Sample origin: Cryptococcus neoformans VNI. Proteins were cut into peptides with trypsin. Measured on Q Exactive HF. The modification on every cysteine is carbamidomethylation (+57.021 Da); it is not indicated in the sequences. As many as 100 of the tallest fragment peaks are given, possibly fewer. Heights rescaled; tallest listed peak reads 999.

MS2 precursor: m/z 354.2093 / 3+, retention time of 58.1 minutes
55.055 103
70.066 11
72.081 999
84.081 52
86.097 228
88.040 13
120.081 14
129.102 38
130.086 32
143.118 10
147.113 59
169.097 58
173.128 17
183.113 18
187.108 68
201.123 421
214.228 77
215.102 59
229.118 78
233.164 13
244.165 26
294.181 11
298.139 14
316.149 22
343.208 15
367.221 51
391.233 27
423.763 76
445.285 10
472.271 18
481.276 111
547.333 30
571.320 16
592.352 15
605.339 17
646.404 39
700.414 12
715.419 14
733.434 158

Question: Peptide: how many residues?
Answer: The peptide has 9 residues.

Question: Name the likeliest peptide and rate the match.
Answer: {"VDLSVRPFK": "firm"}

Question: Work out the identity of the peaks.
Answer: immonium P at 70.07, immonium V at 72.08, immonium K-NH3 at 84.08, immonium L/I at 86.10, immonium D at 88.04, immonium F at 120.08, y1-H2O at 129.10, y1-NH3 at 130.09, y1 at 147.11, int. LS-CO at 173.13, int. LS-H2O at 183.11, a2 at 187.11, int. LS at 201.12, b2 at 215.10, int. DL at 229.12, y2 at 294.18, int. DLS-H2O at 298.14, int. DLS at 316.15, int. SVR at 343.21, y6++ at 367.22, y3 at 391.23, y7++ at 423.76, y8-H2O++ at 472.27, y8++ at 481.28, y4 at 547.33, y5 at 646.40, y6-H2O at 715.42, y6 at 733.43

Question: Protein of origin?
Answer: Thioredoxin reductase (CNAG_05847, J9VRX9), residues 117 to 125.

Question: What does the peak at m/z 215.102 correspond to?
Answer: Identity of m/z 215.102: b2 - the first 2 residues (VD), charge 1+.